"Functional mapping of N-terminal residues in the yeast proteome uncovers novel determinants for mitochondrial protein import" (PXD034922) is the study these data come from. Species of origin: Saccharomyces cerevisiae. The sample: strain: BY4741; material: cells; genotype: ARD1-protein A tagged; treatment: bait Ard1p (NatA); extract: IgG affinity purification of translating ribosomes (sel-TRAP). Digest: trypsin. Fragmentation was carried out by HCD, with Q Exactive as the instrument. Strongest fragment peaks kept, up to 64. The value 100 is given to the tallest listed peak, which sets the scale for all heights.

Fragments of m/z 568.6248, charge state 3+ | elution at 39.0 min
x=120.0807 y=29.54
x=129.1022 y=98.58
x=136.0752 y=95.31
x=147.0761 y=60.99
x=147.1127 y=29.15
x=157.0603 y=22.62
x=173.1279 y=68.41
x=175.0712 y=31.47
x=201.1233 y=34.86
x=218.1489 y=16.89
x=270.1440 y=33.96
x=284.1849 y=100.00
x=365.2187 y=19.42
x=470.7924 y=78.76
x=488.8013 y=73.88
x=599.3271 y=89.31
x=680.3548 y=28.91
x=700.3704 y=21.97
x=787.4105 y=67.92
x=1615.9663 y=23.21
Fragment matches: 147.1127 -> y1 +K, 218.1489 -> y2 +A, 365.2187 -> y3 +F, 599.3271 -> y5 +PH, 700.3704 -> y6 +T, 787.4105 -> y7 +S, 175.0712 -> b2 +SS, 129.1022 -> y1-H2O, 201.1233 -> y2-NH3, 157.0603 -> b2-H2O, 270.1440 -> b3-H2O, 147.0761 -> a2, 120.0807 -> imm. F
First choice: SSLSLNSDLSTPHFAK (prob. 90%)
PTMs: none
Elemental formula: C74H118N20O26
Monoisotopic mass: 1702.8526 Da
Mass error: -0.0 ppm
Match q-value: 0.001
Source protein: Protein BCK2 (BCK2, P33306)
Residues: 314-329
Stretches of unproven order: L3-L9, P12-H13